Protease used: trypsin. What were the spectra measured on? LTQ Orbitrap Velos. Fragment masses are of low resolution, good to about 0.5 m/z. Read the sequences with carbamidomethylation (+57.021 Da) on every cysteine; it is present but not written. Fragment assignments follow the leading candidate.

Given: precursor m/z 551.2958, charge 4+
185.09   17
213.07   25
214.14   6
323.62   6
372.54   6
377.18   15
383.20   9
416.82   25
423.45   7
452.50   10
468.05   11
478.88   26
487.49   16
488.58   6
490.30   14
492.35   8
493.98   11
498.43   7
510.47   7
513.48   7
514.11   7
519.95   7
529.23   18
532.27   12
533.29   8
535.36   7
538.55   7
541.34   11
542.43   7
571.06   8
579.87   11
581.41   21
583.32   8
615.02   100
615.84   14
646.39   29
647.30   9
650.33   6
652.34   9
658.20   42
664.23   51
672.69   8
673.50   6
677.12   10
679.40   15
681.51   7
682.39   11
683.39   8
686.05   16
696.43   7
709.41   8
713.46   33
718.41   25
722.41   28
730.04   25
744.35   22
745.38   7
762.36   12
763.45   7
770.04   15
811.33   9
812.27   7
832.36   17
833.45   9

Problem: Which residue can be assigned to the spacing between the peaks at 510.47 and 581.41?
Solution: The spacing of 70.94 matches alanine (A), whose residue mass is 71.04.

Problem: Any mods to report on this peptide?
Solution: The answer is no.

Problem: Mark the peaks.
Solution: a2 (185.09), b2 (213.07), y6++ (323.62), y3 (377.18), y7++ (416.82), y4 (490.30), b5-H2O (492.35), b5 (510.47), y5-H2O (529.23), b6 (581.41), y11++ (615.02), y6 (646.39), y6 isotope (647.30), b12++ (650.33), y12++ (679.40), b13++ (686.05), y13++ (730.04), b7 (744.35), b7 isotope (745.38), b14-H2O++ (770.04), y14++ (811.33), y7 (832.36), y7 isotope (833.45)

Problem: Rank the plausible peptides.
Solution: VIPSIAYTEPEVAWVGLTEK
How sure: almost certain

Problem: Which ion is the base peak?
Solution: What appears at m/z 615.02 is y11++, namely the last 11 residues (PEVAWVGLTEK), charge 2+.